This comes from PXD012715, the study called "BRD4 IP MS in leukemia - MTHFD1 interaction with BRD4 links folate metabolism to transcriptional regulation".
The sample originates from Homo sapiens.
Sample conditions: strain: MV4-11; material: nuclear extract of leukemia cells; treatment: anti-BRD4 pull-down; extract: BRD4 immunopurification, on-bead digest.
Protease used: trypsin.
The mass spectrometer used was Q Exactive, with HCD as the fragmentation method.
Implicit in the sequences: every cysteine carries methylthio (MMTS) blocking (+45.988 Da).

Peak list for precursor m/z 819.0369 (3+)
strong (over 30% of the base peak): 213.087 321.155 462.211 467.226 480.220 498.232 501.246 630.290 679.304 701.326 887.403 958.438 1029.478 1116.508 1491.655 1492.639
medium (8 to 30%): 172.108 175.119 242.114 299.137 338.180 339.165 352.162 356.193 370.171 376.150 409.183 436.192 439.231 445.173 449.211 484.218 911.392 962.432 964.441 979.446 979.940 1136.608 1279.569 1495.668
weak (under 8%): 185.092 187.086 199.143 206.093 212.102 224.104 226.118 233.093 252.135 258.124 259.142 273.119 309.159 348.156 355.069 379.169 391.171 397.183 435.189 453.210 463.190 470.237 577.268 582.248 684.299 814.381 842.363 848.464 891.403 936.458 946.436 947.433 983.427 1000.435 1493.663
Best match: TGGGPGAPPGSQPDYSAAWAEYYR
Reliability: very strong, 99%
Runners-up: none
PTMs: none | Calculated monoisotopic mass: 2454.0877 Da | Precursor error: +0.5 ppm | Matched intensity: 69% | Bonds covered: 14 of 23 | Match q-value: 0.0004 | Source protein: Far upstream element-binding protein 2 (KHSRP, Q92945) | Residues: 660-683 | Species: Homo sapiens | Precursor neutral mass: 2454.089 Da | Specificity: one end was not made by the enzyme
Peaks accounted for: 175.119 [y1], 185.092 [internal-PD-CO], 212.102 [internal-GGP], 213.087 [internal-PD], 224.104 [internal-PGS-H2O], 226.118 [internal-QP], 242.114 [internal-PGS], 252.135 [internal-PPG], 258.124 [internal-AW], 273.119 [b4], 321.155 [y2-NH3], 338.180 [y2], 339.165 [internal-PPGS], 352.162 [b5-H2O], 370.171 [b5], 376.150 [internal-PDY], 409.183 [b6-H2O], 467.226 [internal-PPGSQ], 470.237 [a7], 480.220 [b7-H2O], 484.218 [y3-NH3], 498.232 [b7], 501.246 [y3], 577.268 [b8-H2O], 582.248 [internal-PGSQPD], 630.290 [y4], 684.299 [y5-NH3], 701.326 [y5], 887.403 [y6], 936.458 [a12], 946.436 [b12-H2O], 947.433 [b12-H2O isotope], 958.438 [y7], 964.441 [b12], 979.446 [y17^2], 979.940 [y17^2 isotope], 1029.478 [y8], 1116.508 [y9], 1279.569 [y10], 1491.655 [y12]